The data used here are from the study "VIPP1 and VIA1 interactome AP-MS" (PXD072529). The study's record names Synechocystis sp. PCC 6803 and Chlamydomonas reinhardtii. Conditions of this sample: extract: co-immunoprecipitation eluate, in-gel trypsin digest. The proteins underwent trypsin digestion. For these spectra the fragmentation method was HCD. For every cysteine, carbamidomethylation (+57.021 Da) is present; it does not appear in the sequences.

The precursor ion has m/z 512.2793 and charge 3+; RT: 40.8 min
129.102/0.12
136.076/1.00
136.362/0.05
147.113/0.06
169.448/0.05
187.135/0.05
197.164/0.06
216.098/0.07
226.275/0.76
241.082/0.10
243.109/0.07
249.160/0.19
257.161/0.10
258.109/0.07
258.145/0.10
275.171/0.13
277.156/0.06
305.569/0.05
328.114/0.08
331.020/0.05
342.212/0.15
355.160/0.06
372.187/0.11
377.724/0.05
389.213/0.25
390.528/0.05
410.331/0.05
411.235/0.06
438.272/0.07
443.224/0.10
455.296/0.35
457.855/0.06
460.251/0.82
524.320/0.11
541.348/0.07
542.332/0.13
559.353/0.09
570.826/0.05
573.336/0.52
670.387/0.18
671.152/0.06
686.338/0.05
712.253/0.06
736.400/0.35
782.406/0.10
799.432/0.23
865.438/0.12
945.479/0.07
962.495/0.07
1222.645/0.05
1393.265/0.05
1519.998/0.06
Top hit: KNVLSQEYIANQK - 99%
Elemental formula: C67H111N19O22
Monoisotopic mass: 1533.8151 Da
Precursor error: +0.6 ppm
Cleavages seen: 10 of 12
Protein: Uncharacterized protein (CHLRE_01g011000v5, A8HP90)
Position in protein: 176-188
Protein's organism: Chlamydomonas reinhardtii
Measured neutral mass: 1533.816 Da
Order not fixed by the main ion series: K1-V3
Fragment matches: y1-H2O 129.102, imm(Y) 136.076, y1 147.113, int SQ 216.098, int NQ 243.109, int YI-CO 249.160, y2-H2O 257.161, int QE 258.109, y2-NH3 258.145, y2 275.171, int YI 277.156, b3 342.212, y3-NH3 372.187, y3 389.213, b4-NH3 438.272, y4-NH3 443.224, b4 455.296, y4 460.251, b5-H2O 524.320, b5 542.332, y5 573.336, b6 670.387, y6 736.400, b7-NH3 782.406, b7 799.432, y7 865.438, b8-NH3 945.479, b8 962.495